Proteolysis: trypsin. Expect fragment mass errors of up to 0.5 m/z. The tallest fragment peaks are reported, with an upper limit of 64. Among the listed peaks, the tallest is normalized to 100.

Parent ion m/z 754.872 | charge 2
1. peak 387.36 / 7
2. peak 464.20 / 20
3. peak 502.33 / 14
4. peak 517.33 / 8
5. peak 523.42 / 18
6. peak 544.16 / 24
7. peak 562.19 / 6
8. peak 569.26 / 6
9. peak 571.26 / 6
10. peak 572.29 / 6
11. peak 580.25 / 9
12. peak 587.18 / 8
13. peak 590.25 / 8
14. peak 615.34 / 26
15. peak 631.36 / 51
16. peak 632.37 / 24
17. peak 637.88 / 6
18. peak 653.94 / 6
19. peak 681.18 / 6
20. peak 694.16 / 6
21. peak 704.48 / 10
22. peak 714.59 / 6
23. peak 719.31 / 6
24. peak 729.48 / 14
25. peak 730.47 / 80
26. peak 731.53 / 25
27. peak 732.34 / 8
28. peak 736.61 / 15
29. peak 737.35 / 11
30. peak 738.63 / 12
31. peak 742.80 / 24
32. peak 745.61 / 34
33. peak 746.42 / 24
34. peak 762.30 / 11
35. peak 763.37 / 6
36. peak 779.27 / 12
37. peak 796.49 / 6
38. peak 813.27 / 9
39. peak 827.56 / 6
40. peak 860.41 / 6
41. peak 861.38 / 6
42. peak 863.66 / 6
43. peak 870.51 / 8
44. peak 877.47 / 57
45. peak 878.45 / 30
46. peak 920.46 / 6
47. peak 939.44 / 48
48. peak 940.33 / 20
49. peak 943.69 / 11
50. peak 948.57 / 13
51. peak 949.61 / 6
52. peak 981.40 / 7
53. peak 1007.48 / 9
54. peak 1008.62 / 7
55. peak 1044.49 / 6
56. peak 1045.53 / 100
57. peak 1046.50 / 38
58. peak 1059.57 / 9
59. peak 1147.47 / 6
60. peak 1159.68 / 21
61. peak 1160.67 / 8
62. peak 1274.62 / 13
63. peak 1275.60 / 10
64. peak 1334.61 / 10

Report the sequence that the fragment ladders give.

The neutral mass calculated from the precursor m/z 754.872 and charge 2+ is 1507.729 Da.

Reading from the C-terminal end, the y series starts at water plus a proton (19.018):
y? 387.36: +368.34 = an unresolved gap
y? 502.33: +114.97 = D
y? 631.36: +129.03 = E
y? 730.47: +99.11 = V
y? 877.47: +147.00 = F
y? 948.57: +71.10 = A
y? 1045.53: +96.96 = P
y? 1159.68: +114.15 = N
y? 1274.62: +114.94 = D
Whole peptide (MH+) minus the last y ion: 234.12 = an unresolved gap

b ladder, read from the N-terminal end, beginning with a proton (1.007):
b? 464.20: +463.19 = an unresolved gap
b? 779.27: +315.07 = possibly E + W
b? 1007.48: +228.21 = possibly D + L/I, or E + V, or M + P, or N + N
b? 1334.61: +327.13 = an unresolved gap
From the end of the b ladder to the whole peptide (MH+, less water): 156.12 = R

b 1334.61 plus y 387.36 differs from the neutral mass plus two protons by 212.23 = possibly D + P, or L/I + V

That gives <234.12>DNPAFVED<212.23>R; these steps do not settle the rest.

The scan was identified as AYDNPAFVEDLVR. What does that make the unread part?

- AY: calculated 234.100, observed 234.12
- LV: calculated 212.152, observed 212.23
Peptide mass: 1507.731 Da (calculated).

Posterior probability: 0.99
Fragment annotation: 387.36 y3; 464.20 b4; 502.33 y4; 523.42 y9^2; 544.16 b5-NH3; 580.25 y10^2; 615.34 b6-NH3; 631.36 y5; 637.88 y11^2; 719.31 y12^2; 730.47 y6; 731.53 y6 iso1; 745.61 p-H2O^2; 762.30 b7-NH3; 763.37 b7-NH3 iso1; 779.27 b7; 861.38 b8-NH3; 877.47 y7; 948.57 y8; 949.61 y8 iso1; 1007.48 b9; 1008.62 b9 iso1; 1045.53 y9; 1046.50 y9 iso1; 1159.68 y10; 1160.67 y10 iso1; 1274.62 y11; 1275.60 y11 iso1; 1334.61 b12